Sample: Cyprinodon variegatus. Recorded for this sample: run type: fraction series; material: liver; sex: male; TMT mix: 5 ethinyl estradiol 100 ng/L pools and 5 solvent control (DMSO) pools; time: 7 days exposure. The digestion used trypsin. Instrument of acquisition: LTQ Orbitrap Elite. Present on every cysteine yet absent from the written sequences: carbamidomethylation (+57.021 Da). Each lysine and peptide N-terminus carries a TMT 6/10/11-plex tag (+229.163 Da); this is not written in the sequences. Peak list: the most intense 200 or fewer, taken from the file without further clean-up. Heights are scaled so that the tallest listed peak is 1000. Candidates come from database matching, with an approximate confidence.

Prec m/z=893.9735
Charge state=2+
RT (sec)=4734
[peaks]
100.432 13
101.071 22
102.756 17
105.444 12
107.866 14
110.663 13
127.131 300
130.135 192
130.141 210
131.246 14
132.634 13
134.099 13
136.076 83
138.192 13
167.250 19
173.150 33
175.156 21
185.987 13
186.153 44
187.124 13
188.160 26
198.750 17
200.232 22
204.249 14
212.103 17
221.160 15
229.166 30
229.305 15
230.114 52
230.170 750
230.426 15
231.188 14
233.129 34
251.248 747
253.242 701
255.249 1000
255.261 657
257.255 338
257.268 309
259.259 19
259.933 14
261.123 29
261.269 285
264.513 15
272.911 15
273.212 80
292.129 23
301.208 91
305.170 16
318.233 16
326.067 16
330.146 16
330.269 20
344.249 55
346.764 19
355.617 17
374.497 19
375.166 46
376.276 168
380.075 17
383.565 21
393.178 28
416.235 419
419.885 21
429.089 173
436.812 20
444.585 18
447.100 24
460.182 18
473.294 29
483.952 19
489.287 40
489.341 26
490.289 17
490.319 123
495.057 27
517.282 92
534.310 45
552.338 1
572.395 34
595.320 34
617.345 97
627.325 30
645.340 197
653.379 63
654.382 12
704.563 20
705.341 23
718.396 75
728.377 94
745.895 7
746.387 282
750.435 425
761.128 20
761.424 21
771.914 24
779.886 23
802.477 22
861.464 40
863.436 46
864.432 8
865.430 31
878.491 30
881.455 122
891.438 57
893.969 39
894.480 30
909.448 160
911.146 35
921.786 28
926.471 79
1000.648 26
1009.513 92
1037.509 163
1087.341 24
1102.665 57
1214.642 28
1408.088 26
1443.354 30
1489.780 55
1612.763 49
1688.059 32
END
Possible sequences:
1. ADTQTYQPYNK - near certain, 99%
PTMs: only the fixed ones
Chemical formula: C74[13C]8H125N17[15N]2O25
Precursor error: +1.2 ppm
Cleavages seen: 10 of 10
Observed mass: 1785.932 Da
Order not shown by the fragments: none
Peak labels: 376.276 y1, 490.319 y2, 653.379 y3, 750.435 y4, 878.491 y5, 301.208 b1, 416.235 b2, 517.282 b3, 645.340 b4, 746.387 b5, 909.448 b6, 1037.509 b7, 473.294 y2-NH3, 861.464 y5-NH3, 627.325 b4-H2O, 728.377 b5-H2O, 891.438 b6-H2O, 273.212 a1, 489.287 a3, 617.345 a4, 718.396 a5, 881.455 a6, 1009.513 a7, 893.969 p²⁺, 375.166 PYN internal, 393.178 QTY internal, 101.071 Q immonium, 136.076 Y immonium, 230.170 tag ion, 127.131 reporter ion, 130.135 reporter ion, 130.141 reporter ion, 490.289 a3+i, 654.382 y3+i